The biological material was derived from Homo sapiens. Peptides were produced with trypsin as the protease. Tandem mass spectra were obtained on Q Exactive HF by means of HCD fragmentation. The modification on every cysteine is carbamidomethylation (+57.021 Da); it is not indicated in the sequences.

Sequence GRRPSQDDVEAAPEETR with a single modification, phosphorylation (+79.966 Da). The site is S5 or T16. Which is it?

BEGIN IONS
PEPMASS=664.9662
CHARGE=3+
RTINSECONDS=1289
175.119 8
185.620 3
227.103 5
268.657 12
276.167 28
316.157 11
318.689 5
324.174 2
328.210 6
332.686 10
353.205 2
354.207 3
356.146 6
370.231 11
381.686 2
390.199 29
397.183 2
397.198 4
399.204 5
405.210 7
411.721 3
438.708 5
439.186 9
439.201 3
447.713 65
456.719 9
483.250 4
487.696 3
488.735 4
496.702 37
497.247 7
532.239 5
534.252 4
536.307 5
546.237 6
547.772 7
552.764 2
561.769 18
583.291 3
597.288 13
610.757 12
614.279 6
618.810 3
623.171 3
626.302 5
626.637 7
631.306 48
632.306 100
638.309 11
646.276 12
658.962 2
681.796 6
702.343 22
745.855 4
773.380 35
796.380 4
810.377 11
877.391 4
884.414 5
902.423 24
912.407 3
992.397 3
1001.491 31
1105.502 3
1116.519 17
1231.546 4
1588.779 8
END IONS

For b8++ at 496.702, y5 at 631.306 and y7 at 773.380, S5 gives a match and placement on T16 gives none. The site is S5, that is, GRRPS(+79.97)QDDVEAAPEETR.

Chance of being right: 99%
Assignments: y1 at 175.119, b3++ at 185.620, int PE at 227.103, b5-H3PO4++ at 268.657, y2 at 276.167, y5++ at 316.157, b6-H3PO4++ at 332.686, b3-NH3 at 353.205, int PEE at 356.146, b3 at 370.231, b7-H3PO4++ at 390.199, y3 at 405.210, b7++ at 439.186, b8-H3PO4++ at 447.713, b8-H2O++ at 487.696, b8++ at 496.702, b9-H3PO4++ at 497.247, y4 at 534.252, b5-H3PO4 at 536.307, b9++ at 546.237, b10-H3PO4++ at 561.769, b11-H3PO4++ at 597.288, b10++ at 610.757, y5-NH3 at 614.279, int PS(+79.97)QDD at 623.171, y5 at 631.306, precursor-H3PO4+++ at 632.306, b11++ at 646.276, precursor-H2O+++ at 658.962, b12++ at 681.796, y6 at 702.343, b14-H3PO4++ at 745.855, y7 at 773.380, b15-H3PO4++ at 810.377, y8-H2O at 884.414, y8 at 902.423, b8 at 992.397, y9 at 1001.491, y10 at 1116.519, y11 at 1231.546